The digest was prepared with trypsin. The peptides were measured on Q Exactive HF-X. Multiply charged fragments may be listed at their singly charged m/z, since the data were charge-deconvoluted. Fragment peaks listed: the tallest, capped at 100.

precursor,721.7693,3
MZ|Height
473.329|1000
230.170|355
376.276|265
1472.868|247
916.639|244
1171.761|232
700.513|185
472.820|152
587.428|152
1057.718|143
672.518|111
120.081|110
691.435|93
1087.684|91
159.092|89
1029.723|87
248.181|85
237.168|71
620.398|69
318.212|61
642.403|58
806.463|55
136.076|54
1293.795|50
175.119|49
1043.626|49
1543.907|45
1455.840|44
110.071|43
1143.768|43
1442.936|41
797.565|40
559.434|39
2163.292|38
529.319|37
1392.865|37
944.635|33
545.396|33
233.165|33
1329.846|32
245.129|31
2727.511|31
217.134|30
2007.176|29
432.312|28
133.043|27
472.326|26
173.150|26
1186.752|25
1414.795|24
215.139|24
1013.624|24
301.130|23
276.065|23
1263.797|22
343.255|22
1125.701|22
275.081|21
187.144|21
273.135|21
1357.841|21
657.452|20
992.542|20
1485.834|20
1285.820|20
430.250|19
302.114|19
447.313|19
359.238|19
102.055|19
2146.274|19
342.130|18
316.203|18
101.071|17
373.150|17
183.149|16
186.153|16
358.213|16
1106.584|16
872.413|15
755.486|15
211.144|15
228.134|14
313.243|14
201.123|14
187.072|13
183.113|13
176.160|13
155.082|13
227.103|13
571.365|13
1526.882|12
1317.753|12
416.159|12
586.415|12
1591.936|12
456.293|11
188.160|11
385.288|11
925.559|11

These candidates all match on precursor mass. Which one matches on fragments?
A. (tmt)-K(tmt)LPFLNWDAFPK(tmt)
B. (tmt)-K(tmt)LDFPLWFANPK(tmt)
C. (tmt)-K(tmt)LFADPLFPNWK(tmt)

Pick A, (tmt)-K(tmt)LPFLNWDAFPK(tmt).

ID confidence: secure, 99%
Fragment matches: F immonium (120.081), W immonium (159.092), int LP-CO (183.149), int DA (187.072), int LP (211.144), int PF-CO (217.134), int LN (228.134), cleaved tag (230.170), y2²⁺ (237.168), int PF (245.129), int NW-CO (273.135), int NW (301.130), int WD (302.114), int LPF (358.213), int WDA (373.150), y1 (376.276), int NWD (416.159), b4²⁺ (472.820), y2 (473.329), a1 (559.434), b1 (587.428), y3 (620.398), a2 (672.518), y4 (691.435), b2 (700.513), b3 (797.565), y5 (806.463), a4 (916.639), b4 (944.635), y6 (992.542), a5 (1029.723), b5 (1057.718), y7 (1106.584), a6 (1143.768), b6 (1171.761), a7 (1329.846), b7 (1357.841), b8-NH3 (1455.840), b8 (1472.868), b9-NH3 (1526.882), b9 (1543.907), p (2163.292)